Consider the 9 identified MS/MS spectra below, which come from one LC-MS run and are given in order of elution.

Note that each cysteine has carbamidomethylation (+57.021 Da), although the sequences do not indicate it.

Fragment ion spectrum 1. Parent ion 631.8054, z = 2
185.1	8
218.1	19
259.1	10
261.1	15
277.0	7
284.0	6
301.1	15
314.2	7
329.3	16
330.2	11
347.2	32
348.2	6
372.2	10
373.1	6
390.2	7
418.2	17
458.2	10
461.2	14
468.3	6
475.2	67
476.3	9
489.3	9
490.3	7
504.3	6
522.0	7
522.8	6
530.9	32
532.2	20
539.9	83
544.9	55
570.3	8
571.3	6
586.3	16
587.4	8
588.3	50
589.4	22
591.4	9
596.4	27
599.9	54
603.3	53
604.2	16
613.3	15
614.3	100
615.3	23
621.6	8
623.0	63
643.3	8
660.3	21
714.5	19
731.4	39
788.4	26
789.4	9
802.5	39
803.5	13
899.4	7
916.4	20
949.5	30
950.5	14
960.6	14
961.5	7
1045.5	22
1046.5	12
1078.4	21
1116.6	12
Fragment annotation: y2 +AK 218.1 | y3 +E 347.2 | y4 +A 418.2 | y5 +G 475.2 | y6 +Q 603.3 | y7 +Q 731.4 | y8 +A 802.5 | y9 +M(ox) 949.5 | y10 +E 1078.4 | y10(2+) 539.9 | y11(2+) +L 596.4 | b2 +AL 185.1 | b3 +E 314.2 | b4 +M(ox) 461.2 | b5 +A 532.2 | b6 +Q 660.3 | b7 +Q 788.4 | b9 +GA 916.4 | b10 +E 1045.5 | b11 +A 1116.6 | y3-18 329.3 | y5-17 458.2 | y6-17 586.3 | y10-18(2+) 530.9 | b6-17 643.3 | b9-17 899.4 | a5 504.3 | prec-18(2+) 623.0 | y5 isotope 476.3 | y6-17 isotope 587.4 | y6 isotope 604.2 | b7 isotope 789.4 | y8 isotope 803.5 | y9 isotope 950.5 | b10 isotope 1046.5
Shortlist:
1) ALEM(ox)AQQGAEAK (prob. 99%)

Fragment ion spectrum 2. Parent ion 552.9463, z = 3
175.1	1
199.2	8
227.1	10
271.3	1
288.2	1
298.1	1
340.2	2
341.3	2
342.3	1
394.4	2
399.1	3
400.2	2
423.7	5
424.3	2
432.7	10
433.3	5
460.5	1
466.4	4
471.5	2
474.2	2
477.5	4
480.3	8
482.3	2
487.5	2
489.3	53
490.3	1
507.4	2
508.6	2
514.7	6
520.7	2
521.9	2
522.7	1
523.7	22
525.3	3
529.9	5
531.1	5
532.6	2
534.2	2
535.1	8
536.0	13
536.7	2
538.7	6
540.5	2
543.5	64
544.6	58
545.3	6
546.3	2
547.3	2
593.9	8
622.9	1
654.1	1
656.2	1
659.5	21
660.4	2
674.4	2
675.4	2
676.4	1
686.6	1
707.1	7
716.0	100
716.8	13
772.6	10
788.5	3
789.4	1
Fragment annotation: y10(2+) 543.5 | y11(2+) +T 593.9 | y12(2+) +M 659.5 | y13(2+) +I 716.0 | y14(2+) +L 772.6 | b2 +IL 227.1 | b3 +I 340.2
Shortlist:
1) ILIMTDQDADGSHIK (prob. 99%)

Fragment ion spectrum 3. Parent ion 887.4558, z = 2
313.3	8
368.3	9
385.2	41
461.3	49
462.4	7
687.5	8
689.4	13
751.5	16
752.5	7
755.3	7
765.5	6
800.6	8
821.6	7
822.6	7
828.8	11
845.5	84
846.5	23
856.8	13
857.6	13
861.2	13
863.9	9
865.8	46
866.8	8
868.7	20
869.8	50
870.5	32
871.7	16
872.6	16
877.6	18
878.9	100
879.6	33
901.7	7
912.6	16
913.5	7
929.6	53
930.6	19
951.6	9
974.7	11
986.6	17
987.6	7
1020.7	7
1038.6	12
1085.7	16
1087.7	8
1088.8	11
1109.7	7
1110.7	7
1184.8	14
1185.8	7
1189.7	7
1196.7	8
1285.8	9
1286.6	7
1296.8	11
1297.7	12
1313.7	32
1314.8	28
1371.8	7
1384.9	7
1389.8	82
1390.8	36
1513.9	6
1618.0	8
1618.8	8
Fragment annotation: y4 461.3 | y6 +VE 689.4 | y8 +GV 845.5 | y9 +E 974.7 | y10 +L 1087.7 | y13 +SNT 1389.8 | y15 +LD 1618.0 | b3 +RLD 385.2 | b6 +SNT 687.5 | b8 +LE 929.6 | b9 +G 986.6 | b10 +V 1085.7 | b11 +V 1184.8 | b12 +E 1313.7 | b13 +A 1384.9 | y13-18 1371.8 | b3-17 368.3 | b8-17 912.6 | b12-17 1296.8 | a8 901.7 | prec-18(2+) 878.9 | y4 isotope 462.4 | y8 isotope 846.5 | b8-17 isotope 913.5 | b8 isotope 930.6 | b9 isotope 987.6 | b11 isotope 1185.8 | b12 isotope 1314.8 | y13 isotope 1390.8
Shortlist:
1) RLDSNTLEGVVEAQSR (prob. 99%)

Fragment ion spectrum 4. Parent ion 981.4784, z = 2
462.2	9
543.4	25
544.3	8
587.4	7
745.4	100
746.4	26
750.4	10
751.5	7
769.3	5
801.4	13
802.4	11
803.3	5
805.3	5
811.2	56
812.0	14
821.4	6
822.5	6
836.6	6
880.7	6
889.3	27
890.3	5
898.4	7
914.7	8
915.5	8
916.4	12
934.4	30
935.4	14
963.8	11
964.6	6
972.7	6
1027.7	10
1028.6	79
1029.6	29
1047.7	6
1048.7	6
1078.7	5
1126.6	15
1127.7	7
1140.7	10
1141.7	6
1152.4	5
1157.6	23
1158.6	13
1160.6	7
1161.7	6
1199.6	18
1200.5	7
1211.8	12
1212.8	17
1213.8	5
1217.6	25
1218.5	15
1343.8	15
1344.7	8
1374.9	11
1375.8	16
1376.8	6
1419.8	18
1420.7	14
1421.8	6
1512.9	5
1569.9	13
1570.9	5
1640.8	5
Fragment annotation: y4 462.2 | y7 +PSV 745.4 | y10 +PSV 1028.6 | y11 +E 1157.6 | y13 +GE 1343.8 | y17(2+) 880.7 | b8 805.3 | b9 +E 934.4 | b12 +PSV 1217.6 | y5-18 543.4 | b9-18 916.4 | b12-18 1199.6 | prec-18(2+) 972.7 | y7 isotope 746.4 | b9 isotope 935.4 | y10 isotope 1029.6 | y11 isotope 1158.6 | b12-18 isotope 1200.5 | b12 isotope 1218.5 | y13 isotope 1344.7
Shortlist:
1) MAESSLGEEPSVPSVSLSR (prob. 90%)

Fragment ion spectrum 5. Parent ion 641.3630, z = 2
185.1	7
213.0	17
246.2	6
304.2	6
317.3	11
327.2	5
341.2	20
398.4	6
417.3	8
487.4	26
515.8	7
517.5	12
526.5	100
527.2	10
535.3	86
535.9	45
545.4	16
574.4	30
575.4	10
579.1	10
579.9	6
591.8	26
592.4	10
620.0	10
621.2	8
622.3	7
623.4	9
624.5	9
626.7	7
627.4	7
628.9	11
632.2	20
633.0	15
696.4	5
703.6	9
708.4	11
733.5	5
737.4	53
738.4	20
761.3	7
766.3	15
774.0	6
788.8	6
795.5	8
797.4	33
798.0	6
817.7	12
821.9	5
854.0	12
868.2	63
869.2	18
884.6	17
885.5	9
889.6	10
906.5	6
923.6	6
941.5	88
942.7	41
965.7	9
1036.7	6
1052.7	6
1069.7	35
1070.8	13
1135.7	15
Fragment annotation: y2 +VK 246.2 | y3 +A 317.3 | y5 +GL 487.4 | y6 +S 574.4 | y7 +Y 737.4 | y8 +F 884.6 | y9 +G 941.5 | y10 +Q 1069.7 | y10(2+) 535.3 | y11(2+) +L 591.8 | b3 +VLQ 341.2 | b4 +G 398.4 | b5 +F 545.4 | b6 +Y 708.4 | b7 +S 795.5 | b9 +GL 965.7 | b10 +A 1036.7 | b11 +V 1135.7 | y9-18 923.6 | y10-17 1052.7 | y10-18(2+) 526.5 | a2 185.1 | y6 isotope 575.4 | y7 isotope 738.4 | y8 isotope 885.5 | y9 isotope 942.7 | y10 isotope 1070.8
Shortlist:
1) VLQGFYSGLAVK (prob. 99%)

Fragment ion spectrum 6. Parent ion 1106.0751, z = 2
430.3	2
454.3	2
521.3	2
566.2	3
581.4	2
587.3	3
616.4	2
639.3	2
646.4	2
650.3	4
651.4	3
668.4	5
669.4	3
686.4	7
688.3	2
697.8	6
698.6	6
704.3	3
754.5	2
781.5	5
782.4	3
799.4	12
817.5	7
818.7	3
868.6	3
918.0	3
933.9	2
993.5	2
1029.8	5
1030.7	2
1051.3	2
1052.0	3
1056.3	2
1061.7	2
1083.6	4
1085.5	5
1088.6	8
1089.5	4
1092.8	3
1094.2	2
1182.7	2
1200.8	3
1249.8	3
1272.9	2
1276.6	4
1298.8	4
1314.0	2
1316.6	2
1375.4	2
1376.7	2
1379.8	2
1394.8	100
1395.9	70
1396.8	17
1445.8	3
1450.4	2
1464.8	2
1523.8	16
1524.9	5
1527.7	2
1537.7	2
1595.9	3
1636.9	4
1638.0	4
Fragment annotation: y4 430.3 | y6 +GE 616.4 | y13 1200.8 | y15 +PP 1394.8 | y16 +E 1523.8 | y17 +L 1636.9 | y18(2+) +V 868.6 | b7 688.3 | b8 +E 817.5 | b17 1595.9 | b8-18 799.4 | b10-18 993.5 | b16-18 1464.8 | b8 isotope 818.7 | y15 isotope 1395.9 | y16 isotope 1524.9 | y17 isotope 1638.0
Shortlist:
1) GLSMSVLEPPGNGGSVLGEVGVR (prob. 90%)

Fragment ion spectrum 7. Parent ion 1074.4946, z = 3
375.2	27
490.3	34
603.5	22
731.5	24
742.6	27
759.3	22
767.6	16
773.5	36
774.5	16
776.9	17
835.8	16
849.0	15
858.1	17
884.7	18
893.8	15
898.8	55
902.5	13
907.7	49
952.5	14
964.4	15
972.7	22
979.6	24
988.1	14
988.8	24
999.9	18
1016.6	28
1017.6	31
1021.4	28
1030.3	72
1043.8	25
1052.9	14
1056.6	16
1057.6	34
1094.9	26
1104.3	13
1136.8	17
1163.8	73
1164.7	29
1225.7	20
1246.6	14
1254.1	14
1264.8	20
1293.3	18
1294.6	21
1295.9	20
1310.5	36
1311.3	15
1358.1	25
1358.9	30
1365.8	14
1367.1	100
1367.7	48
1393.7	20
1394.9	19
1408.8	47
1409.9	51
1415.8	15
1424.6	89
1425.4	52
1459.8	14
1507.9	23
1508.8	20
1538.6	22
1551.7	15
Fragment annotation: y3 +PMK 375.2 | y4 +D 490.3 | y5 +I 603.5 | y7 +GI 773.5 | y8 +E 902.5 | y9 +N 1016.6 | y10 +F 1163.8 | y11 +M 1294.6 | y12 +N 1408.8 | y13 +V 1507.9 | y17(2+) 979.6 | y18(2+) +Q 1043.8 | b6 731.5 | b12 1365.8 | b14 +GE 1551.7 | b15(2+) +Y 858.1 | b16(2+) +V 907.7 | b17(2+) +N 964.4 | b18(2+) +M 1030.3 | b23(2+) 1310.5 | b24(2+) +I 1367.1 | b25(2+) +D 1424.6 | b27(2+) +PM 1538.6 | y25-18(2+) 1409.9 | b14-18(2+) 767.6 | b15-18(2+) 849.0 | b11-18 or y22(2+) 1246.6 | y7 isotope 774.5 | y10 isotope 1164.7 | y13 isotope 1508.8
Shortlist:
1) RNDPTFGYNAQTGEYVNMFNEGIIDPMK (prob. 99%)

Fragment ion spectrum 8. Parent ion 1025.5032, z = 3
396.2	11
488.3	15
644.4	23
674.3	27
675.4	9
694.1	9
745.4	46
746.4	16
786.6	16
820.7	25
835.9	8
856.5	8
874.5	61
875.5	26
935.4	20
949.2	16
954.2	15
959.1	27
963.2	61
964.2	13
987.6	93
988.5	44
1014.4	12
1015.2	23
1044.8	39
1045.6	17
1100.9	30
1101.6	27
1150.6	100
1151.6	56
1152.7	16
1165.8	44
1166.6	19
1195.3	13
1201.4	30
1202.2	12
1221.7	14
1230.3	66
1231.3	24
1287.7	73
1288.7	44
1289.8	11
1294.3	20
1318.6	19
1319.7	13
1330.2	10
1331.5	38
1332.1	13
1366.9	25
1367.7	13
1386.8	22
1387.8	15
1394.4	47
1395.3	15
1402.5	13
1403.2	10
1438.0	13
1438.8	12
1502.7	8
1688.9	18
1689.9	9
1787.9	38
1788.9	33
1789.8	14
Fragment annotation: y4 488.3 | y6 +GE 674.3 | y7 +A 745.4 | y8 +E 874.5 | y9 +I 987.6 | y10 +Y 1150.6 | y11(2+) +H 644.4 | y12 +V 1386.8 | y12(2+) 694.1 | y18(2+) 1014.4 | y23(2+) 1230.3 | y25(2+) +SD 1331.5 | y26(2+) +A 1366.9 | y27(2+) +A 1402.5 | y27(3+) 935.4 | y28(2+) +A 1438.0 | y28(3+) 959.1 | b14 1318.6 | b16 +LA 1502.7 | b18 +SV 1688.9 | b19 +V 1787.9 | b20(2+) +H 963.2 | b21(2+) +Y 1044.8 | b23(2+) +IE 1165.8 | b24(2+) +A 1201.4 | b26(2+) +GE 1294.3 | b28(2+) +AE 1394.4 | y8-18 856.5 | b5-18 396.2 | b17-18(2+) 786.6 | b18-18(2+) 835.9 | b20-18(2+) 954.2 | b22(2+) or y20(2+) 1100.9 | y11 or y24(2+) 1287.7 | y6 isotope 675.4 | y7 isotope 746.4 | y9 isotope 988.5 | y10 isotope 1151.6 | b14 isotope 1319.7 | y12 isotope 1387.8 | b18 isotope 1689.9 | b19 isotope 1788.9
Shortlist:
1) SLAAASDAGMGDRDLASVVHYIEAGEAELR (prob. 99%)

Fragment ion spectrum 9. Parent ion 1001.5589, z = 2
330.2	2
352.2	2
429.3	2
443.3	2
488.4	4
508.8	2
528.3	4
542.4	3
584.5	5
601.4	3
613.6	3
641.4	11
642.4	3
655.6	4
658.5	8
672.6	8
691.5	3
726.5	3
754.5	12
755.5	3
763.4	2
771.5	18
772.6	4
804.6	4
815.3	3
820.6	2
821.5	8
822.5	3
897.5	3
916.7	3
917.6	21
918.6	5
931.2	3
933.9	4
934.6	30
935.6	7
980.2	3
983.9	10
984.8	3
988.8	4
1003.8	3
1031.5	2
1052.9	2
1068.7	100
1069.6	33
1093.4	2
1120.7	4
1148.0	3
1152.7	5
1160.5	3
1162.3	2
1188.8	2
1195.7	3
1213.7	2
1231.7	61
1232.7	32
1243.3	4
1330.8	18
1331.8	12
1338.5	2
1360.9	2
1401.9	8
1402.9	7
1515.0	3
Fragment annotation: y9 1068.7 | y10 +Y 1231.7 | y11 +V 1330.8 | y12 +A 1401.9 | y13 +L 1515.0 | b4 488.4 | b5 +L 601.4 | b6 +A 672.6 | b8 +VY 934.6 | b5-17 584.5 | b6-17 655.6 | b8-18 916.7 | b8-17 917.6 | b7-17 or y6-17 754.5 | y6 or b7 771.5 | b8-17 isotope 918.6 | b8 isotope 935.6 | y9 isotope 1069.6 | y10 isotope 1232.7 | y11 isotope 1331.8 | y12 isotope 1402.9
Shortlist:
1) LINFLAVYPSLTNYFVK (prob. 90%)

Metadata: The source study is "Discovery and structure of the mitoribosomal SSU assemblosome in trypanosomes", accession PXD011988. The sample analysed here came from Trypanosoma brucei brucei TREU927. Experimental condition: strain: TREU927; material: affinity-purified mitoribosomal small subunit assembly intermediate. Digest: trypsin. Source instrument: LTQ Orbitrap Elite. Fragment tolerance: 0.5 m/z.